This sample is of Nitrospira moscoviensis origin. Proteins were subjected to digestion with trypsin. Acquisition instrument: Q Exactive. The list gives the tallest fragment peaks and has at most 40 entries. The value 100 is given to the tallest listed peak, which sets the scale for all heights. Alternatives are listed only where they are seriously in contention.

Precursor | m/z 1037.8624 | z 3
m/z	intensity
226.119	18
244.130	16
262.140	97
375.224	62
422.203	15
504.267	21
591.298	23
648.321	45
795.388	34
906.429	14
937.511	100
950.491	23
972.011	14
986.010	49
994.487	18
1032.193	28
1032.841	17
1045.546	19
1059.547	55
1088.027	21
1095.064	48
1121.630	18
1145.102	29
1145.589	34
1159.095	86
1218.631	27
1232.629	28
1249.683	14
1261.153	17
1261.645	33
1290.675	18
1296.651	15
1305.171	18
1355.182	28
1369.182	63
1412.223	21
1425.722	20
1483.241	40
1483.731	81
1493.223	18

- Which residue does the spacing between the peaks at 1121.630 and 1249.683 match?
  The difference is 128.053, which corresponds to glutamine (Q), residue mass 128.059.

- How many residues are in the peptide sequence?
  Peptide length = 28 residues.

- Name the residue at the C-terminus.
  Lysine (K)

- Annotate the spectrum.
  262.140 (y2 +DK), 375.224 (y3 +L), 504.267 (y4 +E), 591.298 (y5 +S), 648.321 (y6 +G), 795.388 (y7 +F), 994.487 (y9 +AQ), 1088.027 (y19^2+), 937.511 (b9), 1121.630 (b11 +LA), 1249.683 (b12 +Q), 950.491 (b17^2+), 986.010 (b18^2+ +A), 1059.547 (b19^2+ +F), 1095.064 (b20^2+ +A), 1159.095 (b21^2+ +Q), 1232.629 (b22^2+ +F), 1369.182 (b25^2+ +GSE), 1425.722 (b26^2+ +L), 1483.241 (b27^2+ +D), 244.130 (y2-H2O), 906.429 (y8-NH3), 422.203 (b5-H2O), 1032.193 (parent-NH3^3+), 1483.731 (b27^2+ isotope)

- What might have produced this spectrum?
  - (pyro)-QVAGTLRLDLAQYREMAAFAQFGSELDK 99%

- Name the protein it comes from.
  ATP synthase subunit alpha (atpA, A0A0K2G725), residues 377 to 404.

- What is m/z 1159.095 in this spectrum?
  At m/z 1159.095: b21^2+, corresponding to the first 21 residues (QVAGTLRLDLAQYREMAAFAQ), charge 2+.

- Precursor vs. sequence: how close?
  The m/z should be 1037.8571 in theory, so the error is +5.1 ppm.